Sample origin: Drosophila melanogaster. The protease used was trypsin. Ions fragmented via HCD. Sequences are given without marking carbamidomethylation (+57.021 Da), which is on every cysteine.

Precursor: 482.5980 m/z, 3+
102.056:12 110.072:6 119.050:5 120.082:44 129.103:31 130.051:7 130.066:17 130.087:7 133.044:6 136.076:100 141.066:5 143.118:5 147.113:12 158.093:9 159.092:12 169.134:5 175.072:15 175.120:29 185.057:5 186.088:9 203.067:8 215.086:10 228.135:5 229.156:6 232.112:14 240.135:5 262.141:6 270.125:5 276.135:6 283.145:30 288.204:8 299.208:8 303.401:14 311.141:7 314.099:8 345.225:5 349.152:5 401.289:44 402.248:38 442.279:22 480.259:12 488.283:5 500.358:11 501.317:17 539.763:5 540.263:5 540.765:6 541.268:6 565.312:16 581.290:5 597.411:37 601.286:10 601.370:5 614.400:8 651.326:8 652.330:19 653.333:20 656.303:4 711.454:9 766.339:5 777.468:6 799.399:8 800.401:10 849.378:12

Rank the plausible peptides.
1. DSEFQKNPVLLR (99%)

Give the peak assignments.
102.056 = immonium E, 120.082 = immonium F, 158.093 = y1-NH3, 175.072 = a2, 175.120 = y1, 185.057 = b2-H2O, 203.067 = b2, 288.204 = y2, 299.208 = y5++, 314.099 = b3-H2O, 401.289 = y3, 500.358 = y4, 597.411 = y5, 711.454 = y6, 849.378 = b7

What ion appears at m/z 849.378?
m/z 849.378, ion b7, the first 7 residues (DSEFQKN), charge 1+.

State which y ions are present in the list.
y1, y2, y3, y4, y5 and y6.

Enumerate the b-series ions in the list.
b2 and b7.